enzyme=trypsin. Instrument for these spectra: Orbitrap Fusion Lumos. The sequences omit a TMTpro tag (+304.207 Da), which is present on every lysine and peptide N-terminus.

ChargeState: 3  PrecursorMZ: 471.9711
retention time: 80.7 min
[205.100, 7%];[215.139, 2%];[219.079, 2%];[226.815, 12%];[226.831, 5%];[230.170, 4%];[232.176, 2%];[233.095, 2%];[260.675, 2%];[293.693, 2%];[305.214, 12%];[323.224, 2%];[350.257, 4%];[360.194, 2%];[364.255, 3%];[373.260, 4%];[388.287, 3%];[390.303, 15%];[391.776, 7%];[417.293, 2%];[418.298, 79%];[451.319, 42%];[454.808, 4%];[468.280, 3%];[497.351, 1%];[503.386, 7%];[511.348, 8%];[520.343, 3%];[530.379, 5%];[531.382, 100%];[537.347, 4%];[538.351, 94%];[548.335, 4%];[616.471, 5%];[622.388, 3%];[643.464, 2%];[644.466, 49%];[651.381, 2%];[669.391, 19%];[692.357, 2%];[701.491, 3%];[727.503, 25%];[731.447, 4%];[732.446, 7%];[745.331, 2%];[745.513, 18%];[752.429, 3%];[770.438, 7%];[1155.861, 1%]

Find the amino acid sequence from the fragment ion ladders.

Precursor m/z = 471.9711, charge = 3+, neutral mass = 1412.891 Da.

y-ion ladder, read starting at the C-terminus, from H2O plus a proton (19.018):
y1 451.319: +432.301 = K(+304.21)
y2 538.351: +87.032 = S
y3 669.391: +131.040 = M
y4 770.438: +101.047 = T
Gap between the last y ion and the whole peptide (MH+): 643.46 = a stretch of undetermined residues

b ions read from the N-terminal end; the starting point is a proton (1.007):
b1 418.298: +417.291 = L/I with the terminal +304.21
b2 531.382: +113.084 = L/I
b3 644.466: +113.084 = L/I
b4 745.513: +101.047 = T
Going from the last b ion to the whole peptide (MH+ minus water): 650.38 = a stretch of undetermined residues

This spectrum was matched to LLLTMSK, which has a computed mass of 1412.892 Da. The steps do not tell L from I, so the letters chosen there are not shown by the ladders.

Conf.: very strong
Annotated peaks:
y1	451.319
y2	538.351
y3	669.391
y4	770.438
b1	418.298
b2	531.382
b3	644.466
b4	745.513
y2-H2O	520.343
y2-H2O²⁺	260.675
y3-H2O	651.381
y4-H2O	752.429
b4-H2O	727.503
a1	390.303
a2	503.386
a3	616.471
TM-CO internal	205.100
LT internal	215.139
MS internal	219.079
TM internal	233.095
intact tag	305.214